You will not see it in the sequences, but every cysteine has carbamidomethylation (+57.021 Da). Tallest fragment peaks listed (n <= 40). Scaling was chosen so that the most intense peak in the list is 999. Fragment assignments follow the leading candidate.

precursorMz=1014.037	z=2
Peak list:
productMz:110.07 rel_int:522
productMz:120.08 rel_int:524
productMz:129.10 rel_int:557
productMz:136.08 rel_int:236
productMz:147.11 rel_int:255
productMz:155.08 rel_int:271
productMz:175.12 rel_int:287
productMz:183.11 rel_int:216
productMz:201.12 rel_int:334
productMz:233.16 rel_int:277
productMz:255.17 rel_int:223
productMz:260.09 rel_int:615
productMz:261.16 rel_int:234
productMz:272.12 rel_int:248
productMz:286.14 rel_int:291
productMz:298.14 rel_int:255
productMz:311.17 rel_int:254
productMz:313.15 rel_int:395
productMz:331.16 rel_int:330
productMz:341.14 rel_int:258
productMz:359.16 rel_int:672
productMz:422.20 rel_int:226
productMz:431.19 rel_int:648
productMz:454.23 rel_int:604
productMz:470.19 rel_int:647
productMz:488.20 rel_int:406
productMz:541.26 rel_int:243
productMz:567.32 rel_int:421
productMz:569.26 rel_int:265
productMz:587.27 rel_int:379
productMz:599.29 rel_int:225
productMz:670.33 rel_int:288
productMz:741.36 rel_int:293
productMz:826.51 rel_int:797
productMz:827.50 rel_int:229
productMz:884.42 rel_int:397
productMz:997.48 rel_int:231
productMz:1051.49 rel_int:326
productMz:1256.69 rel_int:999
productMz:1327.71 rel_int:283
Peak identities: {"147.11": "y1", "826.51": "y8", "1256.69": "y12", "488.20": "b5", "587.27": "b6", "129.10": "y1-H2O", "298.14": "b3-H2O", "470.19": "b5-H2O", "569.26": "b6-H2O", "201.12": "a2", "260.09": "int(SDG)", "272.12": "int(DGV)", "286.14": "int(AAE(+14.02))", "359.16": "int(VSDG)", "431.19": "int(PGFE)", "454.23": "int(PAAAE(+14.02))", "567.32": "int(PAAAE(+14.02)I)", "599.29": "int(PGFEPA)", "120.08": "immonium F"}
Likeliest peptide: EVSDGVIAPGFEPAAAE(+14.02)ILK 35%

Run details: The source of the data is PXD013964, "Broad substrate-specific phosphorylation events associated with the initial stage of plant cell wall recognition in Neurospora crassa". The sample was obtained from Neurospora crassa. Recorded for this sample: strain: FGSC 2489; genotype: wild type; medium: Vogel's salts, pre-grown on 2% sucrose; treatment: D-galacturonic acid + L-rhamnose; dose: 1 mM each; time: 2 minute. For digestion, trypsin was used. MS used: Q Exactive.